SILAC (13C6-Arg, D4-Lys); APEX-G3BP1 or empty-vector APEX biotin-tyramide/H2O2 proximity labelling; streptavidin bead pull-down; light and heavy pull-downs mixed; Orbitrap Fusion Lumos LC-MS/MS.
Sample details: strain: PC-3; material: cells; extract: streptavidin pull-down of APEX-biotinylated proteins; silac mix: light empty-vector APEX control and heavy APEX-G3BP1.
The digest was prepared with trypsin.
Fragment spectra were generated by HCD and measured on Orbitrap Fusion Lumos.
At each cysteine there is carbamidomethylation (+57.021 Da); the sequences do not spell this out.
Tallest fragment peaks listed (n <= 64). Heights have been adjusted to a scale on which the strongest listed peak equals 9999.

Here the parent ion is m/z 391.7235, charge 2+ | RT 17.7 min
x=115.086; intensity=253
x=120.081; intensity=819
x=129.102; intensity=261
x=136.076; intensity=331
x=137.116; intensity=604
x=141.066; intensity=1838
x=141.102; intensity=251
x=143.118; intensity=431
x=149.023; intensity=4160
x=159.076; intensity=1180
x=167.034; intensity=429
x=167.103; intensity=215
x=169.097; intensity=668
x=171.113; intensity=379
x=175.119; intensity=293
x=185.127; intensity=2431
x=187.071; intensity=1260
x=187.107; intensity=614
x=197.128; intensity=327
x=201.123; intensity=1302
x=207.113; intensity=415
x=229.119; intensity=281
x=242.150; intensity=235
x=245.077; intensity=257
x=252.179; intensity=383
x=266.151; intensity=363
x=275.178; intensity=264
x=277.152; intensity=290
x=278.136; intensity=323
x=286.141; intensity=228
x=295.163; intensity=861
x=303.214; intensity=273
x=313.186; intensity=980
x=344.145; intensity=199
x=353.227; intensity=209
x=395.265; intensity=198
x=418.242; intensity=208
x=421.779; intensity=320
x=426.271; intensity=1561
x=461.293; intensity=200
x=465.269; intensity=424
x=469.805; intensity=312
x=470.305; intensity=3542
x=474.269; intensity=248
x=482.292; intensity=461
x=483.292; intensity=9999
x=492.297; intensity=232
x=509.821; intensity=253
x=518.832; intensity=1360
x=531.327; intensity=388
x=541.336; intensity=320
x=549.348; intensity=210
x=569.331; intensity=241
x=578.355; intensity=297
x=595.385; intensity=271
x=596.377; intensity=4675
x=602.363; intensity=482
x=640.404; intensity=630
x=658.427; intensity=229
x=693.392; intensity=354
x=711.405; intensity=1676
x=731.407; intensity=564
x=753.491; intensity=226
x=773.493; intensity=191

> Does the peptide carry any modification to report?
Yes, list a heavy SILAC label on R7.

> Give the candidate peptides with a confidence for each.
ADLGLQR(+10) [0.99]

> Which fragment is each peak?
143.118: LG-28 internal | 159.076: a2 | 171.113: LG internal | 185.127: y1 | 187.071: b2 | 201.123: DL-28 internal | 229.119: DL internal | 242.150: y4^2 | 286.141: DLG internal | 313.186: y2 | 426.271: y3 | 483.292: y4 | 596.377: y5 | 693.392: y6-18 | 711.405: y6

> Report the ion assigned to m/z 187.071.
The peak at m/z 187.071 is b2: the first 2 residues (AD), charge 1+.

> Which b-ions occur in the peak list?
b2.